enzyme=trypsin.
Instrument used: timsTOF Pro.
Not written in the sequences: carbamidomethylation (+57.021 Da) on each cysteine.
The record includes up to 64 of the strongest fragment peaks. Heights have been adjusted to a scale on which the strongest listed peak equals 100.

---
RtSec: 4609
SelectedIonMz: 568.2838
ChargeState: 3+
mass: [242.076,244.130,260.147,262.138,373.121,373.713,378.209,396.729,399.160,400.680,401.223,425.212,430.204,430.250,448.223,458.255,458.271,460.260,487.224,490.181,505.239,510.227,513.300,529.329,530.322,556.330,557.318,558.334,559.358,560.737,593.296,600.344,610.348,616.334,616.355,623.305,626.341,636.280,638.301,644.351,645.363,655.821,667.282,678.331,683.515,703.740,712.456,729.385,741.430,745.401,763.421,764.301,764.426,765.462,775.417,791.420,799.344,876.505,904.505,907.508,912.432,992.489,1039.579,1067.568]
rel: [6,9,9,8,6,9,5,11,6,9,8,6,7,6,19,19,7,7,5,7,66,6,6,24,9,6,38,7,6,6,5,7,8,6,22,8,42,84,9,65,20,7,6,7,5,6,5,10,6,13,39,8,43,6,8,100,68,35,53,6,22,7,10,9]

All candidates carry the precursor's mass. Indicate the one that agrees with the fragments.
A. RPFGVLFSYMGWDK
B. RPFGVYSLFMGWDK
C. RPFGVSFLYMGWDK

Candidate C. b and y ions matched: 11 for A, 9 for B and 14 for C.

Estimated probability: 99%
Labelled peaks:
mz,ion
262.138,y2
448.223,y3
505.239,y4
636.280,y5
799.344,y6
912.432,y7
623.305,y10 2+
401.223,b3
458.255,b4
557.318,b5
644.351,b6
791.420,b7
904.505,b8
1067.568,b9
244.130,y2-H2O
430.204,y3-H2O
487.224,y4-H2O
626.341,b6-H2O
616.355,a6
763.421,a7
876.505,a8
1039.579,a9